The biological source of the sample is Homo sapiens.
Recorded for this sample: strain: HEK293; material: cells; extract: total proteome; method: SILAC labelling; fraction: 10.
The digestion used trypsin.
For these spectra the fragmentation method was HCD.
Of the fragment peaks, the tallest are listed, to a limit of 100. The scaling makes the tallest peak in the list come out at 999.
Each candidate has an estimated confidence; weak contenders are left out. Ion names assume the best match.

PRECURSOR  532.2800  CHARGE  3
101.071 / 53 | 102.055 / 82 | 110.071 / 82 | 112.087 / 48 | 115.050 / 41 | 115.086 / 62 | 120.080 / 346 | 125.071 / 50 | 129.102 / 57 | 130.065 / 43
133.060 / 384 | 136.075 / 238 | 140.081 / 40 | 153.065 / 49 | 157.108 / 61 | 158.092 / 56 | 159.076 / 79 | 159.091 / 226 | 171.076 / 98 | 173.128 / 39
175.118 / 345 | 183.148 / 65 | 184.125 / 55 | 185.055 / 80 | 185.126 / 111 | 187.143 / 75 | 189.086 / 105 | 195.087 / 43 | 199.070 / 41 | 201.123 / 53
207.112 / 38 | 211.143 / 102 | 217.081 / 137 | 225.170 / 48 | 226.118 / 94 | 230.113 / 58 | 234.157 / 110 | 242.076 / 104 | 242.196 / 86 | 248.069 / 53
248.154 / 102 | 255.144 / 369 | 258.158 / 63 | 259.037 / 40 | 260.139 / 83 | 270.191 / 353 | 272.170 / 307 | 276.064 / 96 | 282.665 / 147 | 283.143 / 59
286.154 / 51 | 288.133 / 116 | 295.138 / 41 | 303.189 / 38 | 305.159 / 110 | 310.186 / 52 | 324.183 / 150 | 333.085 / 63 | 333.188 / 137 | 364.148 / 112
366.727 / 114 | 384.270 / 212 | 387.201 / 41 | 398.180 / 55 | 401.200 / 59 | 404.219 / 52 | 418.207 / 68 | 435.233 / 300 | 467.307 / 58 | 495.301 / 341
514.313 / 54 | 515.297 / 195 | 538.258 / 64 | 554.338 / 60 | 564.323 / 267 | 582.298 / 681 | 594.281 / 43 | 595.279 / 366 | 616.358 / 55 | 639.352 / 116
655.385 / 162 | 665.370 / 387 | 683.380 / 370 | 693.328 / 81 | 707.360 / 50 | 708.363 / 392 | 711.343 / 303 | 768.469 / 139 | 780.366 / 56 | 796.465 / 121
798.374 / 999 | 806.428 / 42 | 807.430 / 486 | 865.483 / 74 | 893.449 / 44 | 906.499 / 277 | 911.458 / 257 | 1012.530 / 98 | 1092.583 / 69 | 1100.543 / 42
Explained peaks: 175.118 [y1], 272.170 [y2], 435.233 [y3], 582.298 [y4], 711.343 [y5], 798.374 [y6], 911.458 [y7], 270.191 [b2], 184.125 [b3(2+)], 495.301 [b4], 248.154 [b4(2+)], 683.380 [b6], 796.465 [b7], 1012.530 [b9], 157.108 [y1-18], 158.092 [y1-17], 255.144 [y2-17], 418.207 [y3-17], 283.143 [y4-17(2+)], 693.328 [y5-18], 780.366 [y6-18], 893.449 [y7-18], 564.323 [b5-18], 282.665 [b5-18(2+)], 665.370 [b6-18], 333.188 [b6-18(2+)], 865.483 [b8-18], 242.196 [a2], 467.307 [a4], 655.385 [a6], 768.469 [a7], 171.076 [internal-ST-18], 173.128 [internal-LS-28], 183.148 [internal-IP-28], 189.086 [internal-ST], 199.070 [internal-SE-18], 201.123 [internal-LS], 211.143 [internal-IP], 217.081 [internal-SE], 226.118 [internal-PQ], 364.148 [internal-SEF], 101.071 [imm Q], 102.055 [imm E], 112.087 [imm R-17], 120.080 [imm F], 136.075 [imm Y]
Candidate: RIPQSTLSEFYPR at M+1
Estimated confidence: high, 90%
PTMs: none
Elemental formula: C72H112N20O21
Matched intensity: 60%
Organism: Homo sapiens